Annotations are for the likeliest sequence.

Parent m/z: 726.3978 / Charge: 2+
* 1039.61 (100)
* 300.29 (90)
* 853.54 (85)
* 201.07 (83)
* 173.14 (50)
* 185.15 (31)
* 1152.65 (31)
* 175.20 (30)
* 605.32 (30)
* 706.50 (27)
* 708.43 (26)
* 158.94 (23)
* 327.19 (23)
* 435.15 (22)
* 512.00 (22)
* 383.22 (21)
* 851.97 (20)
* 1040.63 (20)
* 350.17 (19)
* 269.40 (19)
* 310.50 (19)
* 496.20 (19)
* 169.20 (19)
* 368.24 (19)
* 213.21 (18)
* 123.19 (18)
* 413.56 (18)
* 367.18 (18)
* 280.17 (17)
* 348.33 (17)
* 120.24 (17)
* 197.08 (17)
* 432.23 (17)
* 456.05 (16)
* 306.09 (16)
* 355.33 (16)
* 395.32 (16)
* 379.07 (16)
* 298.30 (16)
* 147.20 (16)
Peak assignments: y1 (147.20), y4 (348.33), y5 (435.15), y7 (605.32), y8 (706.50), y9 (853.54), y10 (1039.61), y11 (1152.65), b2 (201.07), b3 (300.29), b4 (413.56), b4-H2O (395.32), a2 (173.14), immonium F (120.24), immonium W (158.94), y10 iso1 (1040.63)
Ranking:
  SIVLWFTGLSGSGK - strong, 95%
  SIVIWFTGLSGSGK - very weak, 5%
These differ only by I and L, which have the same mass.
Modifications: none | Elemental formula: C68H106N16O19 | Monoisotopic mass: 1450.7820 Da | From protein: Adenylyl-sulfate kinase (cysC, P57497) | Location: 29-42 | Order not fixed by the main ion series: S1-I2, G8-L9, G11-G13

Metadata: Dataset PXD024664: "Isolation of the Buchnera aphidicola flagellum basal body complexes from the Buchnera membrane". Sampled organism(s): Buchnera aphidicola str. APS (Acyrthosiphon pisum). Sample details: strain: APS (symbiont of Acyrthosiphon pisum); material: Buchnera cells isolated from pea aphids; host: Acyrthosiphon pisum line LSR1, 4th instar. The proteins had been digested by trypsin. Analysis was carried out on Orbitrap Fusion. Fragments were measured at unit resolution, so match them within 0.5 m/z.